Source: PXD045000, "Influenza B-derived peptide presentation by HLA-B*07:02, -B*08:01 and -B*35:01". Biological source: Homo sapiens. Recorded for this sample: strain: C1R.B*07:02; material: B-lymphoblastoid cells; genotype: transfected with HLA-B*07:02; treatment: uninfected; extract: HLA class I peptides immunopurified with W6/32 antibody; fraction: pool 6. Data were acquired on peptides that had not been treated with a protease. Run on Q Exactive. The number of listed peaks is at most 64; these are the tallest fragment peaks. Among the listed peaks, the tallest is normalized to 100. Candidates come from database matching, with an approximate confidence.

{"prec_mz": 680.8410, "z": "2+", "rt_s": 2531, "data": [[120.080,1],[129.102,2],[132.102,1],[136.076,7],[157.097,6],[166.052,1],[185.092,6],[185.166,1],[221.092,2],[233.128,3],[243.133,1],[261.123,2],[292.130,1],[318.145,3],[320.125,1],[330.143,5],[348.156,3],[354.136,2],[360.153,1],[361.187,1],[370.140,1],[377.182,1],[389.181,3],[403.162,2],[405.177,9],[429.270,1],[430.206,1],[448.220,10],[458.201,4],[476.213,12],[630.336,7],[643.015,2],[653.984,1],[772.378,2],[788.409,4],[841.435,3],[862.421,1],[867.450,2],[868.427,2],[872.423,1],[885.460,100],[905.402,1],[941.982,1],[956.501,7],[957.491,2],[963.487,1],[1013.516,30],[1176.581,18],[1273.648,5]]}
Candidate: SPYGAPGTPRMNL
Estimated confidence: 99%
Formula: C59H93N17O18S
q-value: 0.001
From protein: Telomere-associated protein RIF1 (RIF1, Q5UIP0)
Location: 402-414
Stretches of unproven order: S1-P2, G7-T8, P9-R10, M11-N12
Fragment annotation: 885.46 -> y(8); 1013.52 -> y(10); 1176.58 -> y(11); 476.21 -> b(5); 448.22 -> a(5); 405.18 -> b(4); 136.08 -> imm(Y); 630.34 -> y(5); 956.50 -> y(9); 185.09 -> b(2); 157.10 -> a(2); 330.14 -> b(3)-H2O; 458.20 -> b(5)-H2O; 788.41 -> y(7); 389.18 -> internal PYGA; 318.15 -> internal PYG; 233.13 -> internal PY-CO; 348.16 -> b(3); 868.43 -> y(8)-NH3; 867.45 -> y(8)-H2O; 221.09 -> internal YG; 261.12 -> internal PY; 292.13 -> internal YGA; 132.10 -> y(1); 377.18 -> y(3)